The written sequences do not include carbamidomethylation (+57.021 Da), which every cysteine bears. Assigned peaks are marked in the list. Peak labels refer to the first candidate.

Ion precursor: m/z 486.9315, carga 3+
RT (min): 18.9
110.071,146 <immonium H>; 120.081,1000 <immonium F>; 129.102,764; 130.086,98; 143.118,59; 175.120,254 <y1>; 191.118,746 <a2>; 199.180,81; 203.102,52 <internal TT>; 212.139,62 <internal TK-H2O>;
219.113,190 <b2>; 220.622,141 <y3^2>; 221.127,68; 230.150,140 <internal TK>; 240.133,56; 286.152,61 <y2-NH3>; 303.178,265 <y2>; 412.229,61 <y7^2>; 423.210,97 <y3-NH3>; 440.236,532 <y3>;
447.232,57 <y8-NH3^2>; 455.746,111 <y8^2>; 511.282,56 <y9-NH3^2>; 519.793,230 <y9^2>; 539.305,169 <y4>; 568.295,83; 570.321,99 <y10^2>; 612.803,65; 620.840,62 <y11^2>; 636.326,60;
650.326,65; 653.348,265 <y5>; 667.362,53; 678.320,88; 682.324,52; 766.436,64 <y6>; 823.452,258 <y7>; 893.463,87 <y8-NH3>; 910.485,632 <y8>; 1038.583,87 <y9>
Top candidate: AFTTKSGLNVHQR (99%)
Molecular formula: C63H103N21O19 | Neutral mass: 1457.773 Da | Residues whose order the peaks leave open: A1-F2

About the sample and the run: Sample conditions: run type: standard. Dissociation method: HCD. The sample consists of synthetic peptides.